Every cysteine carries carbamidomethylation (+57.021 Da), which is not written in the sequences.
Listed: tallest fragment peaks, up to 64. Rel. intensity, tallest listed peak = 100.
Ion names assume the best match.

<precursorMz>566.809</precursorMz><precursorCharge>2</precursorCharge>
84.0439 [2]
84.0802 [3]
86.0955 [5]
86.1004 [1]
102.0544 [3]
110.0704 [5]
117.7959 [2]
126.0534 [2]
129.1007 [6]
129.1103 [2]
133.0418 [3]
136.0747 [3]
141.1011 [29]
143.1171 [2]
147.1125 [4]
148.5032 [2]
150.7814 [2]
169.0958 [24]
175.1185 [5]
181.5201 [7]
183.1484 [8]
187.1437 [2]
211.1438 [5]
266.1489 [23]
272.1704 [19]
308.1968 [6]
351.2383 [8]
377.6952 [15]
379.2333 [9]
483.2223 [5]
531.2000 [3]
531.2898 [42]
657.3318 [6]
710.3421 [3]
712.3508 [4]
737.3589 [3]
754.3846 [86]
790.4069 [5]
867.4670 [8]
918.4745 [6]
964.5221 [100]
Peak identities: y1 +R 175.1185, y2 +P 272.1704, y6 657.3318, y7 +P 754.3846, y7^2+ 377.6952, y8 +L 867.4670, y9 +P 964.5221, y10^2+ +P 531.2898, b2 +AP 169.0958, b3 +P 266.1489, b4 +L 379.2333, y7-NH3 737.3589, a2 141.1011, a4 351.2383, internal PL-CO 183.1484, internal PL 211.1438, internal PPL 308.1968, internal PGAQE 483.2223, E-H2O immonium 84.0439, L/I immonium 86.0955, E immonium 102.0544
Rank 1: APPLPGAQEPR [very high]
Formula: C50H81N15O15 | Monoisotopic mass: 1131.6037 Da | Explained intensity: 86% | Bonds covered: 7 of 10 | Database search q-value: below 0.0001 | Source protein: C-5 cytosine-specific DNA methylase superfamily protein (TGME49_243610, S8GF75) | Position in protein: 744-754 | Order not fixed by the main ion series: G6-E9

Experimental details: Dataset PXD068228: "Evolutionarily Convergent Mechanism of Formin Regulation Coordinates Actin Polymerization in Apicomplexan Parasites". Species of origin: Toxoplasma gondii ME49. Recorded for this sample: strain: ME49; extract: in-gel tryptic digest. Proteins were subjected to digestion with trypsin. MS/MS acquired on Orbitrap Eclipse.